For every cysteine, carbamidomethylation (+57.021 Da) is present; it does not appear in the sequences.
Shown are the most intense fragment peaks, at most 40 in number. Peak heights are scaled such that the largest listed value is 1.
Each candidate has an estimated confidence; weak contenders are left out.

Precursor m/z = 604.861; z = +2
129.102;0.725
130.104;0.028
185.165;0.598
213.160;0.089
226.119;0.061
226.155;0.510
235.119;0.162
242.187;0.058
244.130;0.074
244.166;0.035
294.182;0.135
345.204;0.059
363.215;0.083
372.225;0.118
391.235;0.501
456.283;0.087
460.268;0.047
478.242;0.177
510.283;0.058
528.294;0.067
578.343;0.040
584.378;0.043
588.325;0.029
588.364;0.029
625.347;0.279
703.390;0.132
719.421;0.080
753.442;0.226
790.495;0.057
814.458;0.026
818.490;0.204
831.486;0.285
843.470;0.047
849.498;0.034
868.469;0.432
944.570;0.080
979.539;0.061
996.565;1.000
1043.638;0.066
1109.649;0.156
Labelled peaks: y(2)+ +KF = 294.18, y(3)+ +P = 391.24, y(4)+ +H = 528.29, y(5)+ +P = 625.35, y(6)+ +K = 753.44, y(7)+ +D = 868.47, y(8)+ +K = 996.57, y(9)+ +I = 1109.65, b(2)+ +VI = 213.16, b(4)+ +KD = 456.28, b(5)+ +K = 584.38, b(7)+ +PH = 818.49, b(9)+ +PK = 1043.64, y(4)-H2O+ = 510.28, y(8)-NH3+ = 979.54, a(2)+ = 185.17, a(7)+ = 790.50, internal-KP = 226.16, internal-PH = 235.12, internal-IK = 242.19, internal-KD = 244.13, internal-KPH = 363.22, internal-KDK = 372.23, internal-KPHP = 460.27, internal-DKPH = 478.24
Possible identities:
1) VIKDKPHPKF: confident, 99%
Modified residues: none; Formula: C58H93N15O13; Theoretical neutral mass: 1207.7077 Da; Cleavages seen: 9 of 9; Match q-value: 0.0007; From protein: DnaJ homolog subfamily B member 13 (dnj-13, Q20774); Residues whose order the peaks leave open: none

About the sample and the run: Species: Caenorhabditis elegans. Sample details: strain: syp-4::ha(ie29); gfp::cosa-1(meIs8); genotype: HA-tagged SYP-4, GFP-tagged COSA-1; material: meiotic nuclei from germline; time: young adult (48 hours after L1); medium: peptone-enriched nematode growth medium with E. coli OP50; treatment: bait: anti-HA antibody (SYP-4::HA); extract: anti-HA immunoprecipitation, in-gel digestion. Protein cleavage by chymotrypsin.